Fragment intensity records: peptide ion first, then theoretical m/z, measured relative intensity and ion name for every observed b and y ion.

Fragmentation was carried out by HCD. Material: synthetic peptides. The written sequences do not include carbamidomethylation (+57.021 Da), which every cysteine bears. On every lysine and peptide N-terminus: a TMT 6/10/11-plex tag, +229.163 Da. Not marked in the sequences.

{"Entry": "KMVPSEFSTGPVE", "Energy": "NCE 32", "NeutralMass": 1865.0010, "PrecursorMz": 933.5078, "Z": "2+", "m_z": [148.060, 247.129, 344.182, 401.203, 502.251, 565.836, 587.428, 589.283, 639.370, 682.886, 718.469, 733.410, 736.351, 761.921, 810.447, 817.537, 859.981, 1001.622, 1049.479, 1130.664, 1277.733, 1364.765, 1465.812, 1522.834], "RelativeIntensity": [3, 14, 71, 39, 13, 55, 27, 7, 53, 58, 40, 32, 2, 100, 10, 89, 26, 6, 5, 25, 19, 15, 9, 14], "ion": ["y1", "y2", "y3", "y4", "y5", "b6 2+", "b1", "y6", "b7 2+", "b8 2+", "b2", "b9 2+", "y7", "b10 2+", "b11 2+", "b3", "b12 2+", "b5", "y10", "b6", "b7", "b8", "b9", "b10"]}

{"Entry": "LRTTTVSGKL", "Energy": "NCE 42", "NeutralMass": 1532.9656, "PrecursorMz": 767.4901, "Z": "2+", "m_z": [343.254, 489.360, 499.355, 546.381, 596.367, 633.413, 701.451, 701.943, 732.482, 802.498, 833.529, 901.567, 934.577, 1035.625, 1045.620, 1191.726], "RelativeIntensity": [85, 37, 77, 74, 38, 100, 20, 82, 46, 16, 33, 18, 41, 54, 38, 23], "ion": ["b1", "y2", "b2", "y3", "y9 2+", "y4", "b4", "b9 2+", "y5", "b5", "y6", "b6", "y7", "y8", "b8", "y9"]}

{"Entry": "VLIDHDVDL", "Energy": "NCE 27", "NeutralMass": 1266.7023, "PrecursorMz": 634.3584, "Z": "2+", "m_z": [247.129, 329.239, 346.197, 404.250, 442.323, 461.763, 511.298, 555.407, 568.811, 598.283, 670.434, 713.310, 807.493, 922.520], "RelativeIntensity": [4, 2, 1, 8, 2, 100, 55, 3, 79, 2, 13, 1, 4, 2], "ion": ["y2", "b1", "y3", "b5 2+", "b2", "b6 2+", "b7 2+", "b3", "b8 2+", "y5", "b4", "y6", "b5", "b6"]}